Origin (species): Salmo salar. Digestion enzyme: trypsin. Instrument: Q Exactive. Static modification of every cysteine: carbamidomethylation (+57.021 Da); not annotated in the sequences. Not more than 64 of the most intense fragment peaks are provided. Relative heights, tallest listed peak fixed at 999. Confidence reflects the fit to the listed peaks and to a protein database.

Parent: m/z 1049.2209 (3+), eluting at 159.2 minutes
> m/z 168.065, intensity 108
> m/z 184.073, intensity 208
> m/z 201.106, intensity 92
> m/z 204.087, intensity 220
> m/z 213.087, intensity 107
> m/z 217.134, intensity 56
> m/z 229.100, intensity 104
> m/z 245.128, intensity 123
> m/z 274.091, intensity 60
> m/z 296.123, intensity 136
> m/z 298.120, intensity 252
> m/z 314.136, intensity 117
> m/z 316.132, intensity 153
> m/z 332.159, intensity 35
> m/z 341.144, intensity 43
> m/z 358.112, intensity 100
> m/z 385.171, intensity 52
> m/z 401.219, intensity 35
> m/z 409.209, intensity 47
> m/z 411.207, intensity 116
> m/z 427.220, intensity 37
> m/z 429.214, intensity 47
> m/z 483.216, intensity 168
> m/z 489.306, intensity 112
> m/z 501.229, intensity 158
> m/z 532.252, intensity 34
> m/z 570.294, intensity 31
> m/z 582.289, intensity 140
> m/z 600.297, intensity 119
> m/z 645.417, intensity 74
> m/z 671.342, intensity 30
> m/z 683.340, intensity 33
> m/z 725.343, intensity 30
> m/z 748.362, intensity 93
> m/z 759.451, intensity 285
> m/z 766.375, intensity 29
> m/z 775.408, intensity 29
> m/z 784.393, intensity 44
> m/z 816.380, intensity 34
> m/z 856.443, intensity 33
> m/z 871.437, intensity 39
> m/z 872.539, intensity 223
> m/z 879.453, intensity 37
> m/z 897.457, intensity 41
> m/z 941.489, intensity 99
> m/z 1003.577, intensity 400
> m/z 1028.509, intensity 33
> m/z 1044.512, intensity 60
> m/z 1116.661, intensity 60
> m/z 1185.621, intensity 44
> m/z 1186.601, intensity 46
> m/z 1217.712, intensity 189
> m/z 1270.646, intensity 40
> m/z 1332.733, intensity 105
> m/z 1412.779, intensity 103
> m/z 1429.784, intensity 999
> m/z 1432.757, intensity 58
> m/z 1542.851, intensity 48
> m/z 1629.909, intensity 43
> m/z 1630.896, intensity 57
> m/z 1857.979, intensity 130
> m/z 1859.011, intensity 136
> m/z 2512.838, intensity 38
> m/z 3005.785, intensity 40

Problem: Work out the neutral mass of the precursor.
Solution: In daltons, 3144.641, from (m/z − 1.00728) × 3.

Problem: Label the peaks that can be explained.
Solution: y4 (489.31) | y6 +NR (759.45) | y7 +L (872.54) | y8 +M (1003.58) | y9 +I (1116.66) | y10 +T (1217.71) | y11 +D (1332.73) | y12 +P (1429.78) | y13 +L (1542.85) | y14 +S (1629.91) | y16 +PM (1857.98) | b6 (501.23) | b7 +V (600.30) | b11 (1044.51) | y12-NH3 (1412.78) | b4-H2O (341.14) | b6-H2O (483.22) | b7-H2O (582.29) | b8-H2O (683.34) | b9-H2O (784.39) | b10-H2O (897.46) | b13-H2O (1270.65) | internal MP-CO (201.11) | internal PD (213.09) | internal PF-CO (217.13) | internal MP (229.10) | internal PF (245.13) | internal PDT-H2O (296.12) | internal PMS-H2O (298.12) | internal PDT (314.14) | internal PMS (316.13) | internal LPDT (427.22) | internal PMSL (429.21) | internal PDTIML (671.34)

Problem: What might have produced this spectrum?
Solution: GTEAAAVTTIEIMPMSLPDTIMLNRPFLL (confident)

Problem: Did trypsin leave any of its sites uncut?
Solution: No missed cleavages.

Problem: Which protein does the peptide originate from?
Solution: Alpha-1-antitrypsin homolog (LOC106608112, A0A1S3SAE4), residues 376 to 404.

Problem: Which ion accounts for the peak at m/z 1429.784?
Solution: m/z 1429.784 = y12; the last 12 residues (PDTIMLNRPFLL), charge 1+.